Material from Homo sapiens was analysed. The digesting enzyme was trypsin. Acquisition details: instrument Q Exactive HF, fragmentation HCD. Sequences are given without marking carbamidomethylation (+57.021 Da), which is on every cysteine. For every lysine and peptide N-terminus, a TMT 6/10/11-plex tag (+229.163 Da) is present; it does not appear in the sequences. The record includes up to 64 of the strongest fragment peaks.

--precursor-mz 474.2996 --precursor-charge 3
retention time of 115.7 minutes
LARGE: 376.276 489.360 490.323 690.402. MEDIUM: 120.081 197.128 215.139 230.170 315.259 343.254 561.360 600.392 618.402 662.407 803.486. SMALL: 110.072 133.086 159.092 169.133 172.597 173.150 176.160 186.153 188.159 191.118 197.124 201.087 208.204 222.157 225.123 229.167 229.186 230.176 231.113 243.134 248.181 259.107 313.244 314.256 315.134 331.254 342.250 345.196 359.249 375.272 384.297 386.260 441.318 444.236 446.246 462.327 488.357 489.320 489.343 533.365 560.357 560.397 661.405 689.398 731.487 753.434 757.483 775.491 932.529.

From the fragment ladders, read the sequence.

The precursor at m/z 474.2996, charge 3+, has a neutral mass of 1419.877 Da.

We read the y series from the C-terminus, starting from water plus a proton (19.018):
y1 376.276: +357.258 = K(+229.16)
y2 489.360: +113.084 = L/I
y3 618.402: +129.042 = E
y4 731.487: +113.085 = L/I
Step from the final y ion to the whole peptide (MH+): 689.40 = a stretch of undetermined residues

We read the b series from the N-terminus, starting from a proton (1.007):
b1 343.254: +342.247 = L/I with the terminal +229.16
b2 490.323: +147.069 = F
b3 561.360: +71.037 = A
b4 690.402: +129.042 = E
b5 803.486: +113.084 = L/I
b6 932.529: +129.043 = E
Step from the last b ion to MH+ less water: 470.34 = maybe K(+229.16) + L/I; order not shown

The matched peptide is LFAELEIK, calculated mass 1419.874 Da. Telling L from I takes more than these masses.

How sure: 0.99
Annotated peaks: 120.08 is imm(F), 201.09 is AE internal, 215.14 is EL-28 internal, 225.12 is EL-18 internal, 230.17 is intact tag, 243.13 is EL internal, 315.26 is a1, 343.25 is b1, 359.25 is y1-17, 376.28 is y1, 462.33 is a2, 489.36 is y2, 490.32 is b2, 533.37 is a3, 561.36 is b3, 600.39 is y3-18, 618.40 is y3, 662.41 is a4, 690.40 is b4, 731.49 is y4, 775.49 is a5, 803.49 is b5, 932.53 is b6